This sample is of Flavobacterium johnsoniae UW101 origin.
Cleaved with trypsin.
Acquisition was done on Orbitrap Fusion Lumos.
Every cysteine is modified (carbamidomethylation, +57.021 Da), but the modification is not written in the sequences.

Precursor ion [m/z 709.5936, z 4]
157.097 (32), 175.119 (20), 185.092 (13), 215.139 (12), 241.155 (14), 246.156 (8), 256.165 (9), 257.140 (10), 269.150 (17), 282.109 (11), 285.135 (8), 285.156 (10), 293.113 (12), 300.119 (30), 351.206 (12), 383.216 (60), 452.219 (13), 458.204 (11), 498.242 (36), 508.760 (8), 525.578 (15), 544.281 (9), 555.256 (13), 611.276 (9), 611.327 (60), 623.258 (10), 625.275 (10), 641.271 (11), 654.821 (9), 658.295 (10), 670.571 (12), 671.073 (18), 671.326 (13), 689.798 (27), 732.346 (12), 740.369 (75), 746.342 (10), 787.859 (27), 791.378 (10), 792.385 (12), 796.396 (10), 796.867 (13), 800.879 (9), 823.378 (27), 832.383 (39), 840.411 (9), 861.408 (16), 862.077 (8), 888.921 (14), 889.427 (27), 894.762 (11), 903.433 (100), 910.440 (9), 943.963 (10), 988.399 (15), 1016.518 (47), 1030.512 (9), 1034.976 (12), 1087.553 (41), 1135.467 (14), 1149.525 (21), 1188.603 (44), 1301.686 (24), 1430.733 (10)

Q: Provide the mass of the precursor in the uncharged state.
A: In daltons, 2834.345, from (m/z − 1.00728) × 4.

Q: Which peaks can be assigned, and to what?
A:
175.12  y1 +R
246.16  y2 +A
383.22  y3 +H
498.24  y4 +D
611.33  y5 +I
740.37  y6 +E
903.43  y7 +Y
452.22  y7^2
1016.52  y8 +L
508.76  y8^2
1087.55  y9 +A
544.28  y9^2
1188.60  y10 +T
1301.69  y11 +L
1430.73  y12 +E
861.41  y22^3
670.57  y23^4 +P
157.10  b2 +GV
185.09  PS internal
215.14  LT internal
282.11  PSD-H2O internal
293.11  YE internal
300.12  PSD internal

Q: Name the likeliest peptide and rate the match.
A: {"GVPSDWATHM[+15.9949]IGHELTALYEIDHAR": "99%"}